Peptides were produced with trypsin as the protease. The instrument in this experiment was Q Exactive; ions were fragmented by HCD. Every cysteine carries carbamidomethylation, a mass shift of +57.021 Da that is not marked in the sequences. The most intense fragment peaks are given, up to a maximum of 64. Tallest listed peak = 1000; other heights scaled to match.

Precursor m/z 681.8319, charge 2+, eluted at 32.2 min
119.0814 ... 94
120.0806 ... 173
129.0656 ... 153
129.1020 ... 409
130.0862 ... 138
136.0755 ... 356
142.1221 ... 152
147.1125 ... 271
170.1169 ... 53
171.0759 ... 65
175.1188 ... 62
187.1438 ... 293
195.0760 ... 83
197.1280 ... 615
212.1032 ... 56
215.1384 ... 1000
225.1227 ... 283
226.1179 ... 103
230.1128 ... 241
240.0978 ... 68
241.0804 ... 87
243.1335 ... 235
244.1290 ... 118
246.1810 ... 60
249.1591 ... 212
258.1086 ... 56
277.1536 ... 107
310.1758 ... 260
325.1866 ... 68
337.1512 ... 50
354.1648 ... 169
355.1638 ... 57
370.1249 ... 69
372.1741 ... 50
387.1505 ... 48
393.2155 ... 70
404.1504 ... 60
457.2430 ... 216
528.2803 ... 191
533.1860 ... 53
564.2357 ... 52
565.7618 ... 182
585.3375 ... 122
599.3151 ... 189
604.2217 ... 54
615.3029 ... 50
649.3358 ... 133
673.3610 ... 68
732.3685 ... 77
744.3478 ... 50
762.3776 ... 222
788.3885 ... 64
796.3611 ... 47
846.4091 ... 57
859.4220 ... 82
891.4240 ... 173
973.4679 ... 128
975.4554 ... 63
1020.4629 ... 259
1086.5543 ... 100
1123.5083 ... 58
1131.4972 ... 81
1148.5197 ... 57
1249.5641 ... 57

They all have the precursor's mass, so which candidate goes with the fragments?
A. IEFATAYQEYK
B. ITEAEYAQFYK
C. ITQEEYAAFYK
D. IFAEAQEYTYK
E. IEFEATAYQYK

(C)
The matched b and y ions number 5 for A, 6 for B, 11 for C, 3 for D and 6 for E.

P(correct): 0.99
Assignments: Imm-F at 120.0806; y1-H2O+ at 129.1020; y1-NH3+ at 130.0862; Imm-Y at 136.0755; y1+ at 147.1125; a2+ at 187.1438; b2-H2O+ at 197.1280; TQ-H2O internal at 212.1032; b2+ at 215.1384; TQ internal at 230.1128; QE-H2O internal at 240.0978; QE internal at 258.1086; y2+ at 310.1758; b3-H2O+ at 325.1866; QEE internal at 387.1505; y3+ at 457.2430; y4+ at 528.2803; y9-H2O++ at 565.7618; y5+ at 599.3151; y6+ at 762.3776; y7+ at 891.4240; y8+ at 1020.4629; y9-NH3+ at 1131.4972; y9+ at 1148.5197; y10+ at 1249.5641